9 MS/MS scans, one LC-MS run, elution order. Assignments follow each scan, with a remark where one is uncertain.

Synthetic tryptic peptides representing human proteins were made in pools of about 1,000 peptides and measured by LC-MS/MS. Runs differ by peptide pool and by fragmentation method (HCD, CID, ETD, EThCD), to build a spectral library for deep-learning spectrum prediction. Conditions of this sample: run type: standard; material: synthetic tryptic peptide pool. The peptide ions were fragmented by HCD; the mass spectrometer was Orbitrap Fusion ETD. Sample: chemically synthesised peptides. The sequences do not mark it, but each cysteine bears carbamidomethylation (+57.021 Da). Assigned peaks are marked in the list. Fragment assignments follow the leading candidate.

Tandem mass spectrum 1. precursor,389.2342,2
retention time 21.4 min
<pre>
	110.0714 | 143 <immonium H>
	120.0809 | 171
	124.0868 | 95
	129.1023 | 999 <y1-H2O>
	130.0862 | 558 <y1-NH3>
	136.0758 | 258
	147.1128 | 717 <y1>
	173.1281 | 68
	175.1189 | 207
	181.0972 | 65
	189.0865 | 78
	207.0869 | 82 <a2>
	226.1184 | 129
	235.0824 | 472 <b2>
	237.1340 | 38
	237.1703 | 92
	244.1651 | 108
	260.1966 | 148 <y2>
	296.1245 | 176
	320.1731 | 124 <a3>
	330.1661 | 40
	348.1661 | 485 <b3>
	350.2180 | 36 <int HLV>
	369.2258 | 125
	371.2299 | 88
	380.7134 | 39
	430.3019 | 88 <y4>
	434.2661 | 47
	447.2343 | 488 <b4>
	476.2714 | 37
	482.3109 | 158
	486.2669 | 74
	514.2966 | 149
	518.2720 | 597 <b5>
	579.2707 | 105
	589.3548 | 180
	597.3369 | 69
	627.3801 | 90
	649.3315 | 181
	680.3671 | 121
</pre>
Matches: {"D[Dehydrated]HLVAIK": 0.90}
Precursor mass error: -0.8 ppm
Share of listed intensity explained: 62%
Bond coverage: 5 of 6
Neutral mass: 776.454 Da

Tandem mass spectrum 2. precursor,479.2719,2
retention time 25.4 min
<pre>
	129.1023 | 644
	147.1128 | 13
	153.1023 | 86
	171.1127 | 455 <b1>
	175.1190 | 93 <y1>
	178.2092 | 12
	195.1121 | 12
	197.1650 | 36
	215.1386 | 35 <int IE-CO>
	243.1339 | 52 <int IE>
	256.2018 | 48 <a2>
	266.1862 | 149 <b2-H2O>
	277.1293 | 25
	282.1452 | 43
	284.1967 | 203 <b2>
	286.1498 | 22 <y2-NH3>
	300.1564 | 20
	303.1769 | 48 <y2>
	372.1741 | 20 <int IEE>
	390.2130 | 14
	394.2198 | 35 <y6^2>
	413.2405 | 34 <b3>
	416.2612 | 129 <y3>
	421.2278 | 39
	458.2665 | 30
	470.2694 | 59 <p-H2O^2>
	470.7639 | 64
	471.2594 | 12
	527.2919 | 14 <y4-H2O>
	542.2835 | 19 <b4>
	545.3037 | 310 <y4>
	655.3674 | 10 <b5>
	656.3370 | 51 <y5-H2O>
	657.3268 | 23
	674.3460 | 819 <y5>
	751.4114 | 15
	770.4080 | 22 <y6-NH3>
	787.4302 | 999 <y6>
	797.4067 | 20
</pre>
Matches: {"[Acetyl]-KIEELQR": 0.45, "[Acetyl]-KLEELQR": 0.45}
Neutral mass: 956.529 Da

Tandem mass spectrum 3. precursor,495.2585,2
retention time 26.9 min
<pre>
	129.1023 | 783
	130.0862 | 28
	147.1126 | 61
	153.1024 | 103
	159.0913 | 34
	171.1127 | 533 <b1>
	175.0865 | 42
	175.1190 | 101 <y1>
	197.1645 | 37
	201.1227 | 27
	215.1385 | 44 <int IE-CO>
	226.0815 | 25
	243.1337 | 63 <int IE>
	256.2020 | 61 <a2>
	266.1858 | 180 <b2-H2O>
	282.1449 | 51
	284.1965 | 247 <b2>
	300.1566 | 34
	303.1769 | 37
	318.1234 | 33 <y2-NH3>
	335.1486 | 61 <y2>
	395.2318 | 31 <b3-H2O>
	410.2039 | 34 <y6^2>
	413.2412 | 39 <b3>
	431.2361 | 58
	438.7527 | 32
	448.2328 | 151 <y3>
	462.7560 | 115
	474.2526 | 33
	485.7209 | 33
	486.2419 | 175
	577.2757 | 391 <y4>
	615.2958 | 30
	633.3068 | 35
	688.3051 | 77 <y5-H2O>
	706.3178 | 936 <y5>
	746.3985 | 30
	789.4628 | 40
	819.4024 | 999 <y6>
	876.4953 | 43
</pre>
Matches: {"[Acetyl]-KIEELCR": 0.90}
Precursor mass error: +1.3 ppm
Share of listed intensity explained: 68%
Bond coverage: 6 of 6
Neutral mass: 988.502 Da

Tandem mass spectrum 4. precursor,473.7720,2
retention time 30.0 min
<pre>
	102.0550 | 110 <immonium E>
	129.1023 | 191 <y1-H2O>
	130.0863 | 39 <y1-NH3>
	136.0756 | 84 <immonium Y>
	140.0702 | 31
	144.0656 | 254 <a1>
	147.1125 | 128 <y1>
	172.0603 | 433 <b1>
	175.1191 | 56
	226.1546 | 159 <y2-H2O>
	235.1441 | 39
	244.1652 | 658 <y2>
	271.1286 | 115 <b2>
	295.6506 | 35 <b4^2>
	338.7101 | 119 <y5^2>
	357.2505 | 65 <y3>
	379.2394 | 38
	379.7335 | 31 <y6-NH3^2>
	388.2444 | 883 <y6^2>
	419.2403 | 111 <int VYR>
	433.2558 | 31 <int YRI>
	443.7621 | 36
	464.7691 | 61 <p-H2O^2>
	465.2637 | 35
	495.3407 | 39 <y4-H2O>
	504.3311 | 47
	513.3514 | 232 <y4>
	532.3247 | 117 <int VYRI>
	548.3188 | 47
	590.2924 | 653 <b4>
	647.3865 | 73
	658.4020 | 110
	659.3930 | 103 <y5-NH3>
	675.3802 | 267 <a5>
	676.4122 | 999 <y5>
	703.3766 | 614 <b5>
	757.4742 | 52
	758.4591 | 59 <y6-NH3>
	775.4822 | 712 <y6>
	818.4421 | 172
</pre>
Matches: {"[Acetyl]-EVYRIPK": 0.90}
Precursor mass error: +1.1 ppm
Share of listed intensity explained: 91%
Bond coverage: 6 of 6
Neutral mass: 945.529 Da

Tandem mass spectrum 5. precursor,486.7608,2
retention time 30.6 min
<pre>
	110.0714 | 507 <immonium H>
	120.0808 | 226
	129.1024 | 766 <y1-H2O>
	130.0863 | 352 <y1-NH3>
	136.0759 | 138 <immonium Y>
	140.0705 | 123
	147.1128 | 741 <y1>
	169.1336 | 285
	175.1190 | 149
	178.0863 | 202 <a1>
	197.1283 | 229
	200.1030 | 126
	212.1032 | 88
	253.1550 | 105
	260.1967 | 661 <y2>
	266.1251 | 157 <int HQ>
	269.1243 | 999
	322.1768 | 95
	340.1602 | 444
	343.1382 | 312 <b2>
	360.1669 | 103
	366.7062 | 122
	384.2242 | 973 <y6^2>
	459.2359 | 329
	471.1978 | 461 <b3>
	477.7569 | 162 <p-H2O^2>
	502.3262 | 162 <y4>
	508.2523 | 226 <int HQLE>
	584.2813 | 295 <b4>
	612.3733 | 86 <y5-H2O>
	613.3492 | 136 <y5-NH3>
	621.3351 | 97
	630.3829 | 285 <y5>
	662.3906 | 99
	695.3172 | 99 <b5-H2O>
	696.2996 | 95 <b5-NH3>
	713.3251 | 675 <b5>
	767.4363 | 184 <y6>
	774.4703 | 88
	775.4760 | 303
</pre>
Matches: {"[Acetyl]-YHQLEIK": 0.90}
Precursor mass error: -0.6 ppm
Share of listed intensity explained: 66%
Bond coverage: 6 of 6
Neutral mass: 971.507 Da

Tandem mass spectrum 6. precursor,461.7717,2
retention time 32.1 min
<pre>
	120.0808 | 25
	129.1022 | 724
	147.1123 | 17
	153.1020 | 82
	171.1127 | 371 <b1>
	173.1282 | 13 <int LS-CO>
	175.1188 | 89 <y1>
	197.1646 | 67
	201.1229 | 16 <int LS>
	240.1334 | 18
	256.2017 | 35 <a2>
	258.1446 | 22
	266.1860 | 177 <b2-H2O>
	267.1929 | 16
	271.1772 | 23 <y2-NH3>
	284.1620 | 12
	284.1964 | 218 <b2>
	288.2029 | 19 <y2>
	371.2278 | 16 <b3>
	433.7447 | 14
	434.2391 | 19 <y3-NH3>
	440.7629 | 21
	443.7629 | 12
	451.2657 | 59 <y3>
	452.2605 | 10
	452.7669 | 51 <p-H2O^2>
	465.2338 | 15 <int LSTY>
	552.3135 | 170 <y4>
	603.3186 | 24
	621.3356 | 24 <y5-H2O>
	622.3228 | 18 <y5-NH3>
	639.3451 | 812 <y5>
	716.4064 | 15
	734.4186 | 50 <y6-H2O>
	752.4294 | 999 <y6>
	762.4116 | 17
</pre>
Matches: {"[Acetyl]-KLSTYIR": 0.90}
Precursor mass error: +0.5 ppm
Share of listed intensity explained: 74%
Bond coverage: 6 of 6
Neutral mass: 921.529 Da

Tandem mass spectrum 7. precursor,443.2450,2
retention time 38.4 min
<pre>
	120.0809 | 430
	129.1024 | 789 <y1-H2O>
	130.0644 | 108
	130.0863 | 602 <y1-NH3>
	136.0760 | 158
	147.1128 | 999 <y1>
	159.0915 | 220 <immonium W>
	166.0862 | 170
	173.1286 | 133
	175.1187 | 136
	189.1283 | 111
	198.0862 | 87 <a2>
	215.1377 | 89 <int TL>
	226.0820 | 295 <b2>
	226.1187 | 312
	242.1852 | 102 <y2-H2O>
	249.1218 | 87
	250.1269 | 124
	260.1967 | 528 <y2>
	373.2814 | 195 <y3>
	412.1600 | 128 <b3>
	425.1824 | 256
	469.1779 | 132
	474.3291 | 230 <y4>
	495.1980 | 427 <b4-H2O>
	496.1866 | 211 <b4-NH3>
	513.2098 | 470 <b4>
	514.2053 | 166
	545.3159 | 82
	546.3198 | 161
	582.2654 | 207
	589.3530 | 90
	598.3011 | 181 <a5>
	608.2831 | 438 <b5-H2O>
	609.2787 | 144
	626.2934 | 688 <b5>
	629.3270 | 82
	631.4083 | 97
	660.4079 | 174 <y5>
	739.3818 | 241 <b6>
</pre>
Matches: {"QD[Dehydrated]WTLLK": 0.85, "something else": 0.15}
Precursor mass error: -0.2 ppm
Share of listed intensity explained: 69%
Bond coverage: 5 of 6
Neutral mass: 884.475 Da

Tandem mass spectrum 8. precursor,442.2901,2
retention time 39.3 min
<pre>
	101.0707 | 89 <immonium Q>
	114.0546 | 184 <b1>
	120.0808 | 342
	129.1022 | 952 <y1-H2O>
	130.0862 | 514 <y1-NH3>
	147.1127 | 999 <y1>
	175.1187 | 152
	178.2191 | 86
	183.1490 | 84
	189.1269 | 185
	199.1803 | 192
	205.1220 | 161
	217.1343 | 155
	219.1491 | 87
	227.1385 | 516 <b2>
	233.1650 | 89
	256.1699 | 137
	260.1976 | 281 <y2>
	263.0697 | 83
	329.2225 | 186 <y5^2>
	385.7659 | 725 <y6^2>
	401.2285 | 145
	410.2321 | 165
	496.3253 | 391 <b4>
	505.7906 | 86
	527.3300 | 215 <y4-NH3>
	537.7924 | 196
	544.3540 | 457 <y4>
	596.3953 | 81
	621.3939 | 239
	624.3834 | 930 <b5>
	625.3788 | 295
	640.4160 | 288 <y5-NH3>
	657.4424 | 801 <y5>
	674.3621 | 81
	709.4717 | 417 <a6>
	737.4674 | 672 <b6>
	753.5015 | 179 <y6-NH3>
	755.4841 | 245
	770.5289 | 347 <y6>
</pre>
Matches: {"[Acetyl]-ALLRQLK": 0.40, "[Acetyl]-ALLRQIK": 0.40, "something else": 0.20}
Neutral mass: 882.566 Da

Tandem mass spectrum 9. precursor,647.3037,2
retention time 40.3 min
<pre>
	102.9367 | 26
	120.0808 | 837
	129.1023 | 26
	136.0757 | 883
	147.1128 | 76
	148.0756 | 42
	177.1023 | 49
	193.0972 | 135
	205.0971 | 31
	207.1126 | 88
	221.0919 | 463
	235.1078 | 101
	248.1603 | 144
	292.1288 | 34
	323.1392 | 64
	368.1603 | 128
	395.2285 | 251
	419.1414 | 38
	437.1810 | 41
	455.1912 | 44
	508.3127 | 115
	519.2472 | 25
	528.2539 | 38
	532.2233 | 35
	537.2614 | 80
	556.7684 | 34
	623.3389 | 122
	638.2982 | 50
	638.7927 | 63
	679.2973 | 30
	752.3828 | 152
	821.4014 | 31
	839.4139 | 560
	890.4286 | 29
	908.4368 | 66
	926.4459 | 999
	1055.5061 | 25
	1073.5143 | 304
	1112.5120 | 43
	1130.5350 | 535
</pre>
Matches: no reliable match
Neutral mass: 1292.593 Da